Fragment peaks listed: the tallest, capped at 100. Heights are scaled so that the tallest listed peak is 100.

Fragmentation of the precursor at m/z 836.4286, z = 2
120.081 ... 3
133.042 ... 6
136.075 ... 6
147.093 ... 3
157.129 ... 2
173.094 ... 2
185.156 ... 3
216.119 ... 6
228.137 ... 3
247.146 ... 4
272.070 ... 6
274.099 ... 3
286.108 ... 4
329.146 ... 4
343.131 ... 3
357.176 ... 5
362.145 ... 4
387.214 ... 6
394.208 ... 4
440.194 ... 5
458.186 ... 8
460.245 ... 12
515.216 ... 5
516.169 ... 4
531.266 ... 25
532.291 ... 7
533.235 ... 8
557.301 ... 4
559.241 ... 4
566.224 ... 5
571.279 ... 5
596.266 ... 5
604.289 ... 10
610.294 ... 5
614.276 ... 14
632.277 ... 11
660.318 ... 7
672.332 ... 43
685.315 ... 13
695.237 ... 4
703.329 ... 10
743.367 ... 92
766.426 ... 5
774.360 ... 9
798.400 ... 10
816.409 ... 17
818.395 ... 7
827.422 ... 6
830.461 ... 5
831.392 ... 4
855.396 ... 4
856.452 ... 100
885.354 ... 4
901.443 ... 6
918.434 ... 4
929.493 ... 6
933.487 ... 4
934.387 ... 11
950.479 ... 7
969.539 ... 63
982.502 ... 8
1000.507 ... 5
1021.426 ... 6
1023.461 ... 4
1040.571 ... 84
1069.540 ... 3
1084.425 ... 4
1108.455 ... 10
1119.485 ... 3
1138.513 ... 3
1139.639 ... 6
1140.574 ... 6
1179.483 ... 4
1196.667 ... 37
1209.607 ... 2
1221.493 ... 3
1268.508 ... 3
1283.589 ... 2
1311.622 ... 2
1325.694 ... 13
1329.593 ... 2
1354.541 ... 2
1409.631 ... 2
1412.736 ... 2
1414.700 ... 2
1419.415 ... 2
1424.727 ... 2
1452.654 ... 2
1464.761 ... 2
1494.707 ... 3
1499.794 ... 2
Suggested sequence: TASSEGVALIAPDTSPR
Match probability: 99%
Close rivals: none
Modifications: none
Elemental formula: C70H118N20O27
Monoisotopic mass: 1670.8475 Da
Backbone bonds with an ion: 11 of 16
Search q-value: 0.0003
Labelled peaks: b2 173.09, b4-H2O 329.15, int. EGVA 357.18, b5-H2O 458.19, y4 460.25, b6-H2O 515.22, a7 604.29, b7-H2O 614.28, b7 632.28, y6 672.33, b8-H2O 685.32, b8 703.33, y7 743.37, b9-H2O 798.40, b9 816.41, prec-H2O++ 827.42, y8 856.45, b10 929.49, y9 969.54, b11-H2O 982.50, y10 1040.57, y11 1139.64, y12 1196.67, y13 1325.69, y14 1412.74, y15 1499.79

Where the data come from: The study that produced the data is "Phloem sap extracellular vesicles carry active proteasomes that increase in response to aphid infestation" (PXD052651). Derived from Cucumis melo var. momordica. The study characterises the proteome of extracellular vesicles isolated from melon phloem sap and asks how it changes in response to aphid infestation. Vesicle samples from aphid-infested and non-infested plants were analysed; each run holds two pooled samples, with two runs per condition. Recorded for this sample: material: phloem sap extracellular vesicles. Proteolytic enzyme: trypsin. Note that the instrument was TripleTOF 5600.